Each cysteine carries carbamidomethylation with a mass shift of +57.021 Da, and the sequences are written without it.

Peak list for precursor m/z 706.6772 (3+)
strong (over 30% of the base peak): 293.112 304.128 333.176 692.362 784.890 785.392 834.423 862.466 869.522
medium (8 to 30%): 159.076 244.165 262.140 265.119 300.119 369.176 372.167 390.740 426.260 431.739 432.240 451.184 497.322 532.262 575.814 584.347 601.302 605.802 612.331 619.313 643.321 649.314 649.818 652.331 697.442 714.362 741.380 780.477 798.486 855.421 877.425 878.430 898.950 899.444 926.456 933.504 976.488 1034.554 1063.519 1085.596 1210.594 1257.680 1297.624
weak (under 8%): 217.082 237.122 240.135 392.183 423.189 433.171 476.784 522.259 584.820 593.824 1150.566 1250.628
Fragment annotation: 262.140 y2+ +DK, 333.176 y3+ +A, 432.240 y4+ +V, 692.362 y6+ +PY, 855.421 y7+ +Y, 926.456 y8+ +A, 1063.519 y9+ +H, 532.262 y9++, 1210.594 y10+ +F, 605.802 y10++, 1297.624 y11+ +S, 649.314 y11++, 741.380 y13++ +AI, 784.890 y14++ +S, 834.423 y15++ +V, 898.950 y16++ +E, 159.076 b2+ +GT, 451.184 b4+ +YE, 304.128 b3-H2O+, 433.171 b4-H2O+, 423.189 a4+, 372.167 internal SFH, 392.183 internal YEV, 649.818 y11++ iso1, 785.392 y14++ iso1, 899.444 y16++ iso1
Peptide call: GTYEVSAISFHAYPYVADK - confident
Mods: none
Chemical formula: C99H140N22O30
Calculated mass: 2117.0106 Da
Precursor error: -0.4 ppm
Intensity explained: 49%
Backbone bonds with an ion: 14 of 18
Organism: Aquifex aeolicus
Stretches of unproven order: G1-T2, A7-I8, P14-Y15, D18-K19
Probable co-eluting peptide: RGGILSLTATDTAPLSGTYPK (3+, m/z 707.05): 244.165 y2+, 497.322 b5+, 652.331 y6+, 798.486 b8+, 862.466 y8+, 869.522 b9+, 933.504 y9+, 1034.554 y10+, 1085.596 b11+, 1250.628 y12+, 1257.680 b13+

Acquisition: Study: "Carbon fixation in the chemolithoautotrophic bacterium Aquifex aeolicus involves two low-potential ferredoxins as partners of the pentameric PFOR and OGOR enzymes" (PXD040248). Organism of origin: Aquifex aeolicus. Conditions of this sample: strain: VF5; material: cells; medium: SME mineral medium with thiosulfate under H2/CO2; time: late exponential phase; extract: total protein extract (5% SDS), S-Trap digestion. Digested with trypsin. Mass spectrometer: Q Exactive. Fragmentation method: HCD.